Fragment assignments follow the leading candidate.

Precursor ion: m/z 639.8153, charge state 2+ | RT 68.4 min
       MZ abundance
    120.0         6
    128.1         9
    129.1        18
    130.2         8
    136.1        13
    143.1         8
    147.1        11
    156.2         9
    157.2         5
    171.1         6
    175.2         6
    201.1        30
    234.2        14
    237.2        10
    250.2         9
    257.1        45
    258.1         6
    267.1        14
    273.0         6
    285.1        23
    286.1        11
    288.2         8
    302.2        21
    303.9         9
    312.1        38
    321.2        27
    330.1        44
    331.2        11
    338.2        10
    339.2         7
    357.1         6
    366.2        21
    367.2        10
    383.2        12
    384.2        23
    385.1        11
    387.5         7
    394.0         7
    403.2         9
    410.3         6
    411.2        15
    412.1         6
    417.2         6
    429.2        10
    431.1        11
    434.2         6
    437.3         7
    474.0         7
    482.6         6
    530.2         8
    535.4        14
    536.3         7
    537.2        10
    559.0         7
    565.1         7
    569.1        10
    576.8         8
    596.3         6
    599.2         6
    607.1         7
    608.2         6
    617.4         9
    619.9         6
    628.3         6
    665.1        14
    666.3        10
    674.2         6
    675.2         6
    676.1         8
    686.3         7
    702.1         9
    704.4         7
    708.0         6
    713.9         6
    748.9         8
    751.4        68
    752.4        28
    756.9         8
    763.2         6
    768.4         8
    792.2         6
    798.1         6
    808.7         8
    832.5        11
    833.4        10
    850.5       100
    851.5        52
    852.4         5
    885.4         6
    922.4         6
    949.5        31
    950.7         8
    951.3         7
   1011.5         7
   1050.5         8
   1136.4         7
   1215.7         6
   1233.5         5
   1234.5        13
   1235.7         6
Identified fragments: y1 +K 147.1, y2 +S 234.2, y3 +S 321.2, y4 +I 434.2, y5 +T 535.4, y7 +SE 751.4, y8 +V 850.5, y9 +V 949.5, b2 +C(nem)T 330.1, b3 +V 429.2, y1-18 129.1, y8-18 832.5, b2-18 312.1, b3-18 411.2, a1 201.1, a2 302.2, y5+i 536.3, y7+i 752.4, y8+i 851.5, y9+i 950.7
Interpretation: C(nem)TVVSETISSK (confidence 0.99)
Modified residues: N-ethylmaleimide on C1; Theoretical neutral mass: 1277.6173 Da; Mass error: -1.0 ppm; Backbone bonds with an ion: 8 of 10; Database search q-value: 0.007; Measured neutral mass: 1277.616 Da; Order not fixed by the main ion series: C1-T2, S5-E6

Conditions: Species in the dataset: Homo sapiens and Mus musculus. Recorded for this sample: extract: in-gel tryptic digest. Cleaved with trypsin. Acquisition details: instrument Orbitrap Fusion Lumos, fragmentation HCD. Fragment masses are of low resolution, good to about 0.5 m/z.